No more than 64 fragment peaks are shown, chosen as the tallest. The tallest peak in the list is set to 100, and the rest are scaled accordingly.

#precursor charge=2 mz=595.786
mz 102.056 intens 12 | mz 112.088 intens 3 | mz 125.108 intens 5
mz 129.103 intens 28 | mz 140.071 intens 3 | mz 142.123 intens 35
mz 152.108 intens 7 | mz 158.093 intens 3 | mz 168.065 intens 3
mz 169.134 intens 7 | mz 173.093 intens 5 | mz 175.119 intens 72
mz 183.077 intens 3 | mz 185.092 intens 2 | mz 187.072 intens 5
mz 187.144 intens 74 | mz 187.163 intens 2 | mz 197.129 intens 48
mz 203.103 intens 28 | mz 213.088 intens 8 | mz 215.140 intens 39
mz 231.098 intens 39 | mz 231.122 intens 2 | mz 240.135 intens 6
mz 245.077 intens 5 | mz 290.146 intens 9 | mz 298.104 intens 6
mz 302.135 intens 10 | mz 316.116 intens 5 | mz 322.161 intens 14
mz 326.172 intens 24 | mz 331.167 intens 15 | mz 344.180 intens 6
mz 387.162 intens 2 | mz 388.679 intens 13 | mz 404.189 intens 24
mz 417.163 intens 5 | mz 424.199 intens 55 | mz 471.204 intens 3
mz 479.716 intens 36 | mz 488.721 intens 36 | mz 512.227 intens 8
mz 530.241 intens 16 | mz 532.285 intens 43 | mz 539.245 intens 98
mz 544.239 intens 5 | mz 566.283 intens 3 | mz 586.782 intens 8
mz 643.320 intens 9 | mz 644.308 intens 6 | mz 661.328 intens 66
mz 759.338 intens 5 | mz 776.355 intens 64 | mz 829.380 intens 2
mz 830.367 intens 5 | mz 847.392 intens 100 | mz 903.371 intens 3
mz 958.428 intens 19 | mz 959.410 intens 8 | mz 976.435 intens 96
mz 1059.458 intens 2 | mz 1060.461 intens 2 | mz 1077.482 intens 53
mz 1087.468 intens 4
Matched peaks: imm E 102.056 | imm R-NH3 112.088 | y_1-NH3 158.093 | y_1 175.119 | int. AD 187.072 | a_2 187.144 | b_2-H2O 197.129 | int. TE-CO 203.103 | int. TE-H2O 213.088 | b_2 215.140 | int. TE 231.098 | int. DE 245.077 | y_2 290.146 | int. EAD-H2O 298.104 | int. TEA 302.135 | int. EAD 316.116 | y_5-H2O²⁺ 322.161 | b_3-H2O 326.172 | y_5²⁺ 331.167 | b_3 344.180 | y_3-NH3 387.162 | y_6²⁺ 388.679 | y_3 404.189 | int. TEAD 417.163 | y_7²⁺ 424.199 | y_8-H2O²⁺ 479.716 | y_8²⁺ 488.721 | b_5 530.241 | y_4 532.285 | y_9²⁺ 539.245 | p-H2O²⁺ 586.782 | y_5-H2O 643.320 | y_5 661.328 | y_6 776.355 | y_7-H2O 829.380 | y_7-NH3 830.367 | y_7 847.392 | y_8-H2O 958.428 | y_8-NH3 959.410 | y_8 976.435 | y_9-NH3 1060.461 | y_9 1077.482
Sequences that fit:
- ITEADEKNDR - 0.99
Formula: C47H79N15O21 | Calculated monoisotopic mass: 1189.5575 Da | Bonds covered: 9 of 9 | Species: Homo sapiens | Observed mass: 1189.557 Da | Order taken from the database: none

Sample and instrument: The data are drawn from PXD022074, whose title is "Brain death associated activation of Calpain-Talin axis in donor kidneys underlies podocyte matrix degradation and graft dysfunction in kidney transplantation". Species: Homo sapiens. Sample details: run type: fraction series; material: kidney cortex biopsy, pooled; fraction: gel slice 18. Protease used: trypsin. Mass spectrometer: Q Exactive HF.